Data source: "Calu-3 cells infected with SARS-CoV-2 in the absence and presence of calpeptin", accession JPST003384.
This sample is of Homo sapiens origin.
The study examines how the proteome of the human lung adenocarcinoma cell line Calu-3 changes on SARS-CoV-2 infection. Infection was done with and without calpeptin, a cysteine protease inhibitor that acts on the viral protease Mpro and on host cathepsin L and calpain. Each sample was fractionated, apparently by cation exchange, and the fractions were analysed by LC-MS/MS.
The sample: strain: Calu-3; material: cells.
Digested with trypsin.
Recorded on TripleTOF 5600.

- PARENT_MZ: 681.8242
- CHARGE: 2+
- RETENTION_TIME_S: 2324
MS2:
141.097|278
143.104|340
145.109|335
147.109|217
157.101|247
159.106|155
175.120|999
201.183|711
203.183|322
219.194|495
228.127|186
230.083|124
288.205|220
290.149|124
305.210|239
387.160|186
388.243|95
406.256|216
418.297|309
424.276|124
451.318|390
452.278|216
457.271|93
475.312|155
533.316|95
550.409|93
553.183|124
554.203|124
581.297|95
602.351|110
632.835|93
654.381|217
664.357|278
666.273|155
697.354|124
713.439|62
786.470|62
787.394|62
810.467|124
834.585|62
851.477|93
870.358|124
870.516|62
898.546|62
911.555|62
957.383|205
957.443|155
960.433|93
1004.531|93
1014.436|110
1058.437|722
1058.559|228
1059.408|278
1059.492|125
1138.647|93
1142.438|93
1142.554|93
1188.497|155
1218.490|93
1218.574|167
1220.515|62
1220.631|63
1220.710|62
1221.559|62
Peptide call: (itraq8)-TSGFLC(mmts)NDR (0.99)
Elemental formula: C49[13C]7H91N16[15N]O18S2; Theoretical neutral mass: 1361.6375 Da; Precursor mass error: -2.6 ppm; Explained intensity: 21%; Bonds covered: 6 of 8; Protein: Integrin beta-4 (ITGB4, P16144); Organism: Homo sapiens; Observed mass: 1361.634 Da; Order not fixed by the main ion series: G3-F4, C6-N7
Fragment ions: [(175.12, "y1+ +R"), (290.15, "y2+ +D"), (553.18, "y4+ +C(mmts)N"), (666.27, "y5+ +L"), (870.36, "y7+ +GF"), (957.38, "y8+ +S"), (406.26, "b1+ +(itraq8)-T"), (810.47, "b5+"), (387.16, "y3-NH3+"), (305.21, "intact tag")]